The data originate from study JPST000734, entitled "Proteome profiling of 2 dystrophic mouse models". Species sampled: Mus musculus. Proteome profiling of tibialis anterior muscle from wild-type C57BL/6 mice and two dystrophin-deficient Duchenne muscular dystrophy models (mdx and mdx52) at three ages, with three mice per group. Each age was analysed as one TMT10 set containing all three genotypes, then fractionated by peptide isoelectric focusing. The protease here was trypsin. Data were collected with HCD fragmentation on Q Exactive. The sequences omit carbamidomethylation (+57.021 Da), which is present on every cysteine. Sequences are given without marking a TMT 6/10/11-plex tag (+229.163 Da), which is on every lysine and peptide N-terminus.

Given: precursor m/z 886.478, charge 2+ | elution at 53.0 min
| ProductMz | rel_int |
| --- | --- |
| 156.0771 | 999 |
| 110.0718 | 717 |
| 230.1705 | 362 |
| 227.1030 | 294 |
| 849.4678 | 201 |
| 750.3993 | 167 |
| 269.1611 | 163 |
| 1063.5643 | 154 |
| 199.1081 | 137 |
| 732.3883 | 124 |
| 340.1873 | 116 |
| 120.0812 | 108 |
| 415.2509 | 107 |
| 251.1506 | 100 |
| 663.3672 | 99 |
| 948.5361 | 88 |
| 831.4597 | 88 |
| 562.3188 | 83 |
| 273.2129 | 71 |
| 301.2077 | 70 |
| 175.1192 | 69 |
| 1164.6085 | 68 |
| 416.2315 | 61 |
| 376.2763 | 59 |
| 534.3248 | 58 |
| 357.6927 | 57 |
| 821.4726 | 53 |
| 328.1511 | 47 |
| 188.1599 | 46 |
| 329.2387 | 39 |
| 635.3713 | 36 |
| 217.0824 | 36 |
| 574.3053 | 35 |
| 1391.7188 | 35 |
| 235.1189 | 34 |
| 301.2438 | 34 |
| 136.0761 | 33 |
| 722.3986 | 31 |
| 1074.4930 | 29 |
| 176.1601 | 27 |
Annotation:
156.0771 y1
110.0718 imm(H)
230.1705 tag ion
227.1030 internal PE
849.4678 b6
750.3993 b5
269.1611 y2
1063.5643 b8
199.1081 internal TP
732.3883 b5-H2O
340.1873 internal PEI
120.0812 imm(F)
415.2509 b2
251.1506 y2-H2O
663.3672 b4
948.5361 b7
831.4597 b6-H2O
562.3188 b3
273.2129 a1
301.2077 b1
1164.6085 b9
534.3248 a3
821.4726 a6
328.1511 internal TPE
635.3713 a4
217.0824 internal DT
Putative peptide: ANFTSVVDTPEIIH
ID confidence: 99%
Modifications: only the fixed ones; Monoisotopic mass: 1770.9355 Da; Matched intensity: 89%; Bond coverage: 11 of 13; Peptide ends: one end was not made by the enzyme